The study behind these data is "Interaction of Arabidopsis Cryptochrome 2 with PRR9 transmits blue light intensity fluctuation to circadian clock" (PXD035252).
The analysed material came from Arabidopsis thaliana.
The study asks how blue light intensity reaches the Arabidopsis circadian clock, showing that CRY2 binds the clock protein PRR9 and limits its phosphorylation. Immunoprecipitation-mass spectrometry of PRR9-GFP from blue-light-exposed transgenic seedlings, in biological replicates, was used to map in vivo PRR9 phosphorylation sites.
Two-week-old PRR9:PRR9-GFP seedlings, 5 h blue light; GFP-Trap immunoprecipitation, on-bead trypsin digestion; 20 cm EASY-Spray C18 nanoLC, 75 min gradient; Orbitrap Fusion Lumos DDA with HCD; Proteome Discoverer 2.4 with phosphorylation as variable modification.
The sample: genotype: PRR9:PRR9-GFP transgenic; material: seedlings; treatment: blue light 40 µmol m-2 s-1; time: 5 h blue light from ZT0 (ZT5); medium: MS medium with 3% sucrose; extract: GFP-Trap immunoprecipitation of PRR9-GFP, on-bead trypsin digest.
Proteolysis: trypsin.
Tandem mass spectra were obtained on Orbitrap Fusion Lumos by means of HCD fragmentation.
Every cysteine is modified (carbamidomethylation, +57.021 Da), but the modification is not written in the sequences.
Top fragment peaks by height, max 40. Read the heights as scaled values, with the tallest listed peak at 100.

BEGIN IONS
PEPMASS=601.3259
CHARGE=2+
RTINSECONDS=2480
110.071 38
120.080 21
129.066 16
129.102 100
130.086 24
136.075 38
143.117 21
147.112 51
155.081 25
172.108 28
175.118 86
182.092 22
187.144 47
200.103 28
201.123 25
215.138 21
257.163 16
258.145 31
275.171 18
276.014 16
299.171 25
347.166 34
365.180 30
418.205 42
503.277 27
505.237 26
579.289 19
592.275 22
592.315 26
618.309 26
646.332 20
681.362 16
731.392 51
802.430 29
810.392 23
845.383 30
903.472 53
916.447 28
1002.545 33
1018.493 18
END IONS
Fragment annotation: 147.11: y1 +K, 275.17: y2 +Q, 503.28: y4 +EV, 618.31: y5 +D, 731.39: y6 +I, 802.43: y7 +A, 903.47: y8 +T, 1002.55: y9 +V, 200.10: b2 +QA, 299.17: b3 +V, 129.10: y1-18, 130.09: y1-17, 257.16: y2-18, 258.15: y2-17, 182.09: b2-18, 681.36: b7-18, 810.39: b8-18, 172.11: a2, 592.32: precursor-18^2, 201.12: internal VT
Peptide call: QAVTAIDEVQK
Confidence: 0.99
Other candidates: -
Modifications: none
Monoisotopic mass: 1200.6350 Da
Precursor mass error: +1.9 ppm
Explained intensity: 52%
Cleavages seen: 8 of 10
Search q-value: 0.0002
Observed mass: 1200.637 Da
Order not shown by the fragments: Q1-A2, E8-V9